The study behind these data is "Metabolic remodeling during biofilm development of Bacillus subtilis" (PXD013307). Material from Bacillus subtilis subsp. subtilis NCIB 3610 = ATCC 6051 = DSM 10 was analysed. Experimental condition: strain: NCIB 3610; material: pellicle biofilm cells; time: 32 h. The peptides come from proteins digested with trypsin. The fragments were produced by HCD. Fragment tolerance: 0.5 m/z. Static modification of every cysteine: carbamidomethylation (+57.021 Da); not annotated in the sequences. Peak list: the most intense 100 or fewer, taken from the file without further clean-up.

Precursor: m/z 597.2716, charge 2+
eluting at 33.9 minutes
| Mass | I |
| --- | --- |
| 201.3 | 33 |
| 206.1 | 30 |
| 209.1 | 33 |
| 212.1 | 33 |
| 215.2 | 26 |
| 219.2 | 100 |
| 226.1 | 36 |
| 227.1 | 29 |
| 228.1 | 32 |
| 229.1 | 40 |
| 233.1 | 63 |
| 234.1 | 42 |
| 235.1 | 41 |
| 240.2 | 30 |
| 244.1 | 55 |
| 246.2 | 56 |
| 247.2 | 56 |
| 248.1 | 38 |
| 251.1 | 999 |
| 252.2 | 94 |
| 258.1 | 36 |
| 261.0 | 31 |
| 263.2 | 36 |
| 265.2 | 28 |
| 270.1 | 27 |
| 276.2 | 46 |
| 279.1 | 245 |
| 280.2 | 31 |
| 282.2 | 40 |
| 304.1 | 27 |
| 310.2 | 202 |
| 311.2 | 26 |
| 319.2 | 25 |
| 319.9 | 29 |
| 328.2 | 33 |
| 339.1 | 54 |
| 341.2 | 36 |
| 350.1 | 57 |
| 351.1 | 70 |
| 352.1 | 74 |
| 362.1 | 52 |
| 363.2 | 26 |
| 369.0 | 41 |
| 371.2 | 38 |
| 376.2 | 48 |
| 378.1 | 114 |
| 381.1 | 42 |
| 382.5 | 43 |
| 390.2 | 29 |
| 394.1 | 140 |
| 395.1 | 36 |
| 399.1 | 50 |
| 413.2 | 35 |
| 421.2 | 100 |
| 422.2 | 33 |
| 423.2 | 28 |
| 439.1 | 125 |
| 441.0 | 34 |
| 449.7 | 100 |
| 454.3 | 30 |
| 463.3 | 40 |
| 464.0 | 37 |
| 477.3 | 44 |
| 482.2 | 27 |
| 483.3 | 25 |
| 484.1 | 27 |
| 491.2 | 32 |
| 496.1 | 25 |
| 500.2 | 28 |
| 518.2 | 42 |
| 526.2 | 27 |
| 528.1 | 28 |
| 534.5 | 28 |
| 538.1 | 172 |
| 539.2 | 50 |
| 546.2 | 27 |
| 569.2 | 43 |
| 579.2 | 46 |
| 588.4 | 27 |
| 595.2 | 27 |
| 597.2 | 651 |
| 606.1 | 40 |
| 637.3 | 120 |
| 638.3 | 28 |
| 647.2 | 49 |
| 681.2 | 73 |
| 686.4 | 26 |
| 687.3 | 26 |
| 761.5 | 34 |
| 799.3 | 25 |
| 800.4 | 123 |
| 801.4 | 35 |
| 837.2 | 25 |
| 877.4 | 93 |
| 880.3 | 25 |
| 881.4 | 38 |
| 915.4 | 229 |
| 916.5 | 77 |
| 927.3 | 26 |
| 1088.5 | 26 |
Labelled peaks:
* 251.1 = a2
* 261.0 = b2-18
* 279.1 = b2
* 310.2 = y2
* 376.2 = b3-18
* 394.1 = b3
* 395.1 = b3 M+1
* 421.2 = y3-18
* 439.1 = y3
* 538.1 = y4
* 637.3 = y5
* 800.4 = y6
* 801.4 = y6 M+1
* 915.4 = y7
* 916.5 = y7 M+1
Peptide call: DYDYVVEYK - very high
Calculated mass: 1192.5288 Da; Error: -0.1 ppm; Share of listed intensity explained: 40%; Bond coverage: 6 of 8; Source protein: Spore coat protein C (cotC, P07790); Order taken from the database: D1-Y2, Y8-K9